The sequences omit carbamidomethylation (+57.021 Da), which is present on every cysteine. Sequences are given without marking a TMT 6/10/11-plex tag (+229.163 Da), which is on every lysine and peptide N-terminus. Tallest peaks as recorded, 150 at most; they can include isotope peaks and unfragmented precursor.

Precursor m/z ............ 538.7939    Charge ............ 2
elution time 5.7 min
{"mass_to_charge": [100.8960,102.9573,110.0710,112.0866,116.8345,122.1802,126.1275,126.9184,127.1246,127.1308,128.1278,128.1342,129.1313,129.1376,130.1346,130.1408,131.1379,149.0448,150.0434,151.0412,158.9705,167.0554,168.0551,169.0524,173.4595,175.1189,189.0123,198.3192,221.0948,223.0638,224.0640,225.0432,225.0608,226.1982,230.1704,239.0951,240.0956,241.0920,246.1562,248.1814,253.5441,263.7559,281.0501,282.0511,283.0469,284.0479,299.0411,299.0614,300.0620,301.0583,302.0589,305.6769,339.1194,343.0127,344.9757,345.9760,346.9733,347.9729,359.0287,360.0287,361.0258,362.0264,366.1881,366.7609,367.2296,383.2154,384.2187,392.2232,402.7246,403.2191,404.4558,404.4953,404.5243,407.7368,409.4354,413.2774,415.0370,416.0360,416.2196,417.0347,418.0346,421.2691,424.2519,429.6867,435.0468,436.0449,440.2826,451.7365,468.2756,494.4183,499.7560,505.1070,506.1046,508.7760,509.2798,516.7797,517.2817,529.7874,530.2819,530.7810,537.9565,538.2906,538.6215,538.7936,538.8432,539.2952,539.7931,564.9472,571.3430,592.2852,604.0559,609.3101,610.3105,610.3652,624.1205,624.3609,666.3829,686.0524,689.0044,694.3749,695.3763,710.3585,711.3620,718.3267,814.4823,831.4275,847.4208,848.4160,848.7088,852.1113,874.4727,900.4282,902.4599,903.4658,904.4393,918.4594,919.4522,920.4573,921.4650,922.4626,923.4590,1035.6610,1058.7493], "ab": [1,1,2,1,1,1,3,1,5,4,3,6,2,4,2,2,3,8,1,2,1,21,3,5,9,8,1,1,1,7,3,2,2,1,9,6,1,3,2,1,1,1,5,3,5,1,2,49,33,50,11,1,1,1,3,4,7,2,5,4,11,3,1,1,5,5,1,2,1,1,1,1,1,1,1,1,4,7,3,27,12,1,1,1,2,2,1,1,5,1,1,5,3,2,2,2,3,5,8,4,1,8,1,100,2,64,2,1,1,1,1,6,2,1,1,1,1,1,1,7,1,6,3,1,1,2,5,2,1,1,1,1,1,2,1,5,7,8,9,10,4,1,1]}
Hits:
#1 HTPEHAR, probability 98%
Modified residues: only the fixed ones | Calculated mass: 1075.5726 Da | Bond coverage: 5 of 6 | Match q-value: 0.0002 | From protein: Sperm-associated antigen 6 (SPAG6, O75602) | Residues: 366-372 | Residues the ladder does not order: P3-E4
Peaks accounted for: 110.0710 imm(H) | 112.0866 imm(R-NH3) | 126.1275 reporter | 127.1246 reporter | 127.1308 reporter | 128.1278 reporter | 128.1342 reporter | 129.1313 reporter | 129.1376 reporter | 130.1346 reporter | 130.1408 reporter | 131.1379 reporter | 175.1189 y1+ | 230.1704 whole tag | 246.1562 y2+ | 366.1881 y3-NH3+ | 367.2296 b1+ | 383.2154 y3+ | 384.2187 y3+ 13C | 416.2196 b5++ | 440.2826 a2+ | 451.7365 b6++ | 468.2756 b2+ | 529.7874 precursor-H2O++ | 530.2819 precursor-NH3++ | 530.7810 precursor-NH3++ 13C | 538.7936 precursor++ | 539.2952 precursor++ 13C | 539.7931 precursor++ 13C2 | 592.2852 y5-NH3+ | 609.3101 y5+ | 610.3105 y5+ 13C | 694.3749 b4+ | 695.3763 b4+ 13C | 710.3585 y6+ | 711.3620 y6+ 13C | 831.4275 b5+ | 874.4727 a6+ | 902.4599 b6+

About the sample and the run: The analysed material came from Homo sapiens. Conditions of this sample: material: sperm from semen; clinical group: normal. Cleaved with trypsin. For these measurements the instrument was Orbitrap Fusion and fragmentation was done by HCD.